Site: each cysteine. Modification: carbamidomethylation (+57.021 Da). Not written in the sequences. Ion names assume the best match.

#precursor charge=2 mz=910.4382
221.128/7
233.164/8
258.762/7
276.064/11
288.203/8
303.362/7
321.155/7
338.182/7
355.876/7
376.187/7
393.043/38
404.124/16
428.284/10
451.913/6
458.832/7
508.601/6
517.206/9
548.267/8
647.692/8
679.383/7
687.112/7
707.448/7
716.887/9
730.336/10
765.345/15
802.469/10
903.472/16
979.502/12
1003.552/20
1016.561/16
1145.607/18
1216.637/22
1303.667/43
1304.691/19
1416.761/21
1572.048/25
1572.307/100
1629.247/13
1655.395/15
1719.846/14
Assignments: y12 (1303.667), y11 (1216.637), y13 (1416.761), y10 (1145.607), y8 (903.472), b3 (404.124), y9 (1016.561), b2 (276.064), b4 (517.206), y5 (548.267)
Call: DCQLSAEIELLQASDK, probability 99%
Chemical formula: C75H126N20O30S | Theoretical neutral mass: 1818.8669 Da | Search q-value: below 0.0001 | Order taken from the database: D1-C2, E9-L11, Q12-K16

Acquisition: Sample species: Schistosoma mansoni. Conditions of this sample: material: esophageal fragment of adult worm; time: adult, 45 days after mouse infection. Protease for the digest: trypsin. Acquisition instrument: Q Exactive HF.